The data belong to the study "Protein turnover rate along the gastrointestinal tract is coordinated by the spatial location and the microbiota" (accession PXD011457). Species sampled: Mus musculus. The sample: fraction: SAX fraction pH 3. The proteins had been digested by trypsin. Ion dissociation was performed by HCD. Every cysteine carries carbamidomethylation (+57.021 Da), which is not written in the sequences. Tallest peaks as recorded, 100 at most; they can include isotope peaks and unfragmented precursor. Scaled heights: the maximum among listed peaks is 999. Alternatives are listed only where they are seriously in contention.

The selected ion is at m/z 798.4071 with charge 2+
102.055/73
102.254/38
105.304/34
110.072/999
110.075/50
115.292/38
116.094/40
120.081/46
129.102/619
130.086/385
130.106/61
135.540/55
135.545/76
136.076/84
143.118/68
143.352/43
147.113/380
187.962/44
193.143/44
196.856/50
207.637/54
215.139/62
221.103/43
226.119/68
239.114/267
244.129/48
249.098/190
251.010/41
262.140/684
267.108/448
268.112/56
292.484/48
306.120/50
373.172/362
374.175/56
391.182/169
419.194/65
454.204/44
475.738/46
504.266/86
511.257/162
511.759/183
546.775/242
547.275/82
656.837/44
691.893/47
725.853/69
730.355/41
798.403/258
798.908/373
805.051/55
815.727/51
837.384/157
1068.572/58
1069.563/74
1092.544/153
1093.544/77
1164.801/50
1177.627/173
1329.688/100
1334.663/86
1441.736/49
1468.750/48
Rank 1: HEGLERDLAALEDK (firm)
PTMs: none; Elemental formula: C67H110N20O25; Mass error: +2.8 ppm; Matched intensity: 78%; Organism: Mus musculus; Neutral mass: 1594.800 Da
Identified fragments: 102.055 [imm E], 110.072 [imm H], 129.102 [y1-H2O], 130.086 [y1-NH3], 130.106 [y1-H2O M+1], 147.113 [y1], 239.114 [a2], 244.129 [y2-H2O], 249.098 [b2-H2O], 262.140 [y2], 267.108 [b2], 268.112 [b2 M+1], 306.120 [b3-H2O], 373.172 [y3-H2O], 374.175 [y3-H2O M+1], 391.182 [y3], 419.194 [b7++], 475.738 [b8++], 504.266 [y4], 511.257 [b9++], 511.759 [b9++ M+1], 546.775 [b10++], 547.275 [b10++ M+1], 656.837 [y12-NH3++], 798.403 [prec++], 798.908 [prec++ M+1], 837.384 [b7], 1092.544 [b10], 1093.544 [b10 M+1], 1334.663 [b12]